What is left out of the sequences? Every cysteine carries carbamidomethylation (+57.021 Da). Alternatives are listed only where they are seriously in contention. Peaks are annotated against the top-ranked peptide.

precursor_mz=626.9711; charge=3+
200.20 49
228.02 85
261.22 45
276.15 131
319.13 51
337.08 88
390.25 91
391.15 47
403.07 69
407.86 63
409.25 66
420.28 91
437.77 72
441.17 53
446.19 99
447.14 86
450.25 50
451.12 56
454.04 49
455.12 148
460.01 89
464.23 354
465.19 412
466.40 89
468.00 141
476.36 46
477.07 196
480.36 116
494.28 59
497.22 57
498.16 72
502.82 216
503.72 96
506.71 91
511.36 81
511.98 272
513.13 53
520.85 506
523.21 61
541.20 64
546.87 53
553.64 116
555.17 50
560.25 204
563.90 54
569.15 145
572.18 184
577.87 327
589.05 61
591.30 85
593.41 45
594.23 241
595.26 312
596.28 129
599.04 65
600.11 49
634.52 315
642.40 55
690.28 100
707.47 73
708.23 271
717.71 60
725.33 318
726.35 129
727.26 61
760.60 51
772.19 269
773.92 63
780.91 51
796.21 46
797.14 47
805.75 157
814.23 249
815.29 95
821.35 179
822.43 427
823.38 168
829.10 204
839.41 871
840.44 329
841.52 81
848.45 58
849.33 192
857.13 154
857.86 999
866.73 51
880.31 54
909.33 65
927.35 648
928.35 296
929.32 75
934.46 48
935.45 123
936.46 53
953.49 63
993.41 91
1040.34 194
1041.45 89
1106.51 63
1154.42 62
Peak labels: y3 +NGF (337.08) | y4 +K (465.19) | y6 +LF (725.33) | y7 +N (839.41) | y7^2 (420.28) | b4 (454.04) | b5 +S (541.20) | b8 +TN(deam)G (814.23) | b9 +L (927.35) | b9^2 (464.23) | b10 +I (1040.34) | b10^2 (520.85) | b11 +N (1154.42) | b11^2 (577.87) | b12^2 +L (634.52) | b15^2 +FKN (829.10) | b16^2 +G (857.86) | b16^3 (572.18) | y3-18 (319.13) | y5-18 (594.23) | y5-17 (595.26) | y7-18 (821.35) | y8-17 (935.45) | b5-18 (523.21) | b8-18 (796.21) | b9-18 (909.33) | b9-18^2 (455.12) | b13^2 or y6-17 (708.23) | y5-17 M+1 (596.28) | y6 M+1 (726.35) | b8 M+1 (815.29) | y7 M+1 (840.44) | b9 M+1 (928.35) | y8-17 M+1 (936.46) | b10 M+1 (1041.45)
Proposed sequence: NHDSSTN(deam)GLINLFKNGF, high, 95%
Molecular formula: C82H123N23O28; Calculated monoisotopic mass: 1877.8908 Da; Error: +0.4 ppm; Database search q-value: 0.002; Protein match: Glucose-6-phosphate isomerase (pgi1, P78917); Taxon: Schizosaccharomyces pombe; Neutral mass: 1877.891 Da; Residues whose order the peaks leave open: N1-S4, T6-G8

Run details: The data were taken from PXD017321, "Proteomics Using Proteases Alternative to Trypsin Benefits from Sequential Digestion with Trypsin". Sampled organism(s): Schizosaccharomyces pombe OY26. The sample: strain: oy26; material: whole cell lysate; extract: in-gel digest with GluC. The enzyme used for digestion was Glu-C. How were the spectra acquired? On LTQ Orbitrap Elite, using CID. MS2 resolution: low (0.5 m/z tolerance).